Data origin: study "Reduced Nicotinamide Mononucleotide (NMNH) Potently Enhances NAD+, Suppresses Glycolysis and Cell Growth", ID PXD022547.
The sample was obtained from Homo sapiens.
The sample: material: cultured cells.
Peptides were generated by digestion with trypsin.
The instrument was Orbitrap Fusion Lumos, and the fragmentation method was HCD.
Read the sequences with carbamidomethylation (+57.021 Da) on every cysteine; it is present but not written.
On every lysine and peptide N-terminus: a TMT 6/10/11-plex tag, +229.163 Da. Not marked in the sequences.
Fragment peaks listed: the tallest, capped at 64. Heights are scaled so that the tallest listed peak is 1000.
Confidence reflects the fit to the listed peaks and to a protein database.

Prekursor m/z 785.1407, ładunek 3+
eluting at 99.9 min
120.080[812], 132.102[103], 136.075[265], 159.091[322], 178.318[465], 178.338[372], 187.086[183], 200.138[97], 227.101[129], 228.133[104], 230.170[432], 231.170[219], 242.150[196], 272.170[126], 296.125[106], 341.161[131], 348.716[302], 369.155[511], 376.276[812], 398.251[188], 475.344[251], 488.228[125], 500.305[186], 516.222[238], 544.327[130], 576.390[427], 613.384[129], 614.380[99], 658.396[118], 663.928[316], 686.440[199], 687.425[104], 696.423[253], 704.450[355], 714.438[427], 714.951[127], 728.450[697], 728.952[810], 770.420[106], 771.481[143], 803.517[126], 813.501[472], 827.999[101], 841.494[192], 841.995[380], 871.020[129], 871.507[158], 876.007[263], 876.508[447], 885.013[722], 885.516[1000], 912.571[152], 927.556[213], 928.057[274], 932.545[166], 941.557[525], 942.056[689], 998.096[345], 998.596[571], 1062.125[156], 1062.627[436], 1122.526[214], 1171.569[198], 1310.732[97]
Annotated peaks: [(132.10, "y1"), (231.17, "y2"), (871.02, "y14^2"), (927.56, "y15^2"), (500.31, "b3"), (613.38, "b4"), (714.44, "b5"), (813.50, "b6"), (912.57, "b7"), (663.93, "b9^2"), (728.45, "b10^2"), (841.49, "b12^2"), (885.01, "b13^2"), (941.56, "b14^2"), (998.10, "b15^2"), (1062.13, "b16^2"), (696.42, "b5-18"), (876.01, "b13-18^2"), (876.51, "b13-17^2"), (932.55, "b14-18^2"), (686.44, "a5"), (544.33, "int. GKE"), (230.17, "tag ion"), (728.95, "b10^2 isotope"), (842.00, "b12^2 isotope"), (885.52, "b13^2 isotope"), (928.06, "y15^2 isotope"), (942.06, "b14^2 isotope"), (998.60, "b15^2 isotope")]
Best hit: VGNLTVVGKEPESILQVL (confidence 0.99)
Mods: only the fixed ones
Precursor mass error: -1.3 ppm
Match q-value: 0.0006
Source protein: Aspartate aminotransferase, cytoplasmic (GOT1, P17174)
Residues: 268-285
Peptide ends: one end was not made by the enzyme